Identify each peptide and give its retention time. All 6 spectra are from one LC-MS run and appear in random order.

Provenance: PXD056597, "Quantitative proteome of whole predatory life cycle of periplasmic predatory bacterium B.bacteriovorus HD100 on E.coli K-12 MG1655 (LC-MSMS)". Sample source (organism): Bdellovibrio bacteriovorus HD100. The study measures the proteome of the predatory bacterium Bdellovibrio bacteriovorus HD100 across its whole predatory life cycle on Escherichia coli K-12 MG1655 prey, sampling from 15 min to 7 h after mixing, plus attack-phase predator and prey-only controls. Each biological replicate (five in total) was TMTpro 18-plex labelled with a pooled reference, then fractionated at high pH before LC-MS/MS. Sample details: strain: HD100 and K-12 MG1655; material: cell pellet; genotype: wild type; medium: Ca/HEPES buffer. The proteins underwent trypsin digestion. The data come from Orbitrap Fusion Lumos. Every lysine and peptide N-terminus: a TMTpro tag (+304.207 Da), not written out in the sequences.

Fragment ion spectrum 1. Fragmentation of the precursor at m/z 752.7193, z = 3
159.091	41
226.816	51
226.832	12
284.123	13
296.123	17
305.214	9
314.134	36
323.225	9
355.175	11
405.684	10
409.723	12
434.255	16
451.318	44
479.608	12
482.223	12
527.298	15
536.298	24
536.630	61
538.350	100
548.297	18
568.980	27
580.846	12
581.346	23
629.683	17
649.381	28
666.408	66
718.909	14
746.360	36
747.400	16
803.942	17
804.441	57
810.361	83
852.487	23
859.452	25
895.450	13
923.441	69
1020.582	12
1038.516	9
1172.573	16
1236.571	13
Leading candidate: ENM[Oxidation]DLPTDPAWQSK, confident, 99%
Fragment annotation: 159.091 = imm(W) | 284.123 = internal DPA | 296.123 = internal PTD-H2O | 305.214 = cleaved tag | 314.134 = internal PTD | 355.175 = internal PAW | 434.255 = b1 | 451.318 = y1 | 482.223 = internal PTDPA | 538.350 = y2 | 548.297 = b2 | 649.381 = y3-NH3 | 666.408 = y3 | 746.360 = b4-CH4SO | 810.361 = b4 | 852.487 = y4 | 895.450 = a5 | 923.441 = b5 | 1020.582 = y6 | 1172.573 = b8-CH4SO | 1236.571 = b8
Retention time: 61.9 min

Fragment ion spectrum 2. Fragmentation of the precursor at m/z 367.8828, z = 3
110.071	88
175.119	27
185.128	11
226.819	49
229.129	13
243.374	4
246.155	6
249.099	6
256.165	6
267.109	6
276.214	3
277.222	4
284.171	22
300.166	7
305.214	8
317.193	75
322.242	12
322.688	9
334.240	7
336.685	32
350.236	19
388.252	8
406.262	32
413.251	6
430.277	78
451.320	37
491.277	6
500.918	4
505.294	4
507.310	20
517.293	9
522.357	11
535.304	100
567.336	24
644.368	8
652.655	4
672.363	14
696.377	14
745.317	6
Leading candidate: TEHLAAR, confident, 99%
Fragment annotation: 110.071 = imm(H) | 175.119 = y1 | 185.128 = internal LA | 229.129 = y2-NH3 | 246.155 = y2 | 249.099 = internal EH-H2O | 256.165 = internal LAA | 267.109 = internal EH | 284.171 = y5++ | 300.166 = y3-NH3 | 305.214 = cleaved tag | 317.193 = y3 | 336.685 = b3++ | 406.262 = b1 | 413.251 = y4-NH3 | 430.277 = y4 | 507.310 = a2 | 517.293 = b2-H2O | 535.304 = b2 | 567.336 = y5 | 644.368 = a3 | 672.363 = b3 | 696.377 = y6
Retention time: 27.2 min

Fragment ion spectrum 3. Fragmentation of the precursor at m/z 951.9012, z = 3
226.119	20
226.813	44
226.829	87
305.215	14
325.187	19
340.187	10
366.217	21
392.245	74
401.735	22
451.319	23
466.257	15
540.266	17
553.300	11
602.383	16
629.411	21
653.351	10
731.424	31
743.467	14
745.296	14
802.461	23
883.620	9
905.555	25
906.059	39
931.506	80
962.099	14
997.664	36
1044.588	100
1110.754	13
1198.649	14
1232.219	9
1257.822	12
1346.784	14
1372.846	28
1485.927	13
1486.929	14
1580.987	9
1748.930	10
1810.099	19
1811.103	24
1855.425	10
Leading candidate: SPLEAELPQVLDFLNKK, confident, 99%
Fragment annotation: 226.119 = internal PQ | 305.215 = cleaved tag | 325.187 = internal PQV | 340.187 = internal PLE | 392.245 = b1 | 451.319 = y1 | 540.266 = internal PLEAE | 553.300 = internal PQVLD | 602.383 = b3 | 629.411 = y5++ | 653.351 = internal PLEAEL | 731.424 = b4 | 743.467 = y7++ | 802.461 = b5 | 883.620 = y2 | 905.555 = y10++ | 906.059 = y10++ 13C | 931.506 = b6 | 962.099 = y11++ | 997.664 = y3 | 1044.588 = b7 | 1110.754 = y4 | 1257.822 = y5 | 1372.846 = y6 | 1485.927 = y7 | 1486.929 = y7 13C | 1810.099 = y10 | 1811.103 = y10 13C
Retention time: 92.2 min

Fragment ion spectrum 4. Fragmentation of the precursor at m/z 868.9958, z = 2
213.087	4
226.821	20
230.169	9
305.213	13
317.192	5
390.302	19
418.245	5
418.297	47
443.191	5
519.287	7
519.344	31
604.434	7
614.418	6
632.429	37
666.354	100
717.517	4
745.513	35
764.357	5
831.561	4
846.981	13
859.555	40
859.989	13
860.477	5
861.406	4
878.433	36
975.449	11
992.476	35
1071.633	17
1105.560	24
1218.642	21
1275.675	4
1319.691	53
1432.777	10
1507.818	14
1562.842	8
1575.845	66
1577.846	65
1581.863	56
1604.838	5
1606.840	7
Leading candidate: LTLINPDFTTAAR, confident, 99%
Fragment annotation: 213.087 = internal PD | 305.213 = cleaved tag | 317.192 = y3 | 390.302 = a1 | 418.297 = b1 | 519.287 = y5 | 519.344 = b2 | 604.434 = a3 | 614.418 = b3-H2O | 632.429 = b3 | 666.354 = y6 | 717.517 = a4 | 745.513 = b4 | 764.357 = y7-NH3 | 831.561 = a5 | 859.555 = b5 | 859.989 = precursor-H2O++ | 860.477 = precursor-NH3++ | 861.406 = y8-NH3 | 878.433 = y8 | 975.449 = y9-NH3 | 992.476 = y9 | 1071.633 = b7 | 1105.560 = y10 | 1218.642 = y11 | 1319.691 = y12
Retention time: 81.6 min

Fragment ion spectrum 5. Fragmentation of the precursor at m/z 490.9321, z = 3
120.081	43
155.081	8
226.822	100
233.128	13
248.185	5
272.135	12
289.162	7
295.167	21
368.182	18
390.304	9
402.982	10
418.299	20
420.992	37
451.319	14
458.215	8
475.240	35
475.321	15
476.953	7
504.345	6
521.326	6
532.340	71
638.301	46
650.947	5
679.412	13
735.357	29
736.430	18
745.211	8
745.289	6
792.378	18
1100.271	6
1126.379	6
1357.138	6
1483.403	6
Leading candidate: IGGFGPYWNR, confident, 99%
Fragment annotation: 120.081 = imm(F) | 155.081 = internal GP | 272.135 = y2-NH3 | 289.162 = y2 | 368.182 = y5++ | 390.304 = a1 | 418.299 = b1 | 458.215 = y3-NH3 | 475.240 = y3 | 475.321 = b2 | 504.345 = a3 | 532.340 = b3 | 638.301 = y4 | 679.412 = b4 | 735.357 = y5 | 736.430 = b5 | 792.378 = y6
Retention time: 75.3 min

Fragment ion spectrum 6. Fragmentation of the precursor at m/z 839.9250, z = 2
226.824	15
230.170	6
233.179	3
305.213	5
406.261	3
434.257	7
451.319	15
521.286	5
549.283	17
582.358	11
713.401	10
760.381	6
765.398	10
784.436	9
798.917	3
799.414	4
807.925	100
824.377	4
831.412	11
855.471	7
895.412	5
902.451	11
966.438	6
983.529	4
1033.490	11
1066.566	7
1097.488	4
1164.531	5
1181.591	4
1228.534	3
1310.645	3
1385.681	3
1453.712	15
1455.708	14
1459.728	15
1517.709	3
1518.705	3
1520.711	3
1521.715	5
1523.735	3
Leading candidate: EDM[Oxidation]QAAMMK, confident, 99%
Fragment annotation: 305.213 = cleaved tag | 406.261 = a1 | 434.257 = b1 | 451.319 = y1 | 521.286 = a2 | 549.283 = b2 | 582.358 = y2 | 713.401 = y3 | 760.381 = b4-CH4SO | 784.436 = y4 | 807.925 = precursor-CH4SO++ | 824.377 = b4 | 831.412 = precursor-NH3++ | 855.471 = y5 | 895.412 = b5 | 902.451 = b6-CH4SO | 983.529 = y6 | 1033.490 = b7-CH4SO | 1066.566 = y7-CH4SO | 1097.488 = b7 | 1164.531 = b8-CH4SO | 1181.591 = y8-CH4SO | 1228.534 = b8
Retention time: 48.8 min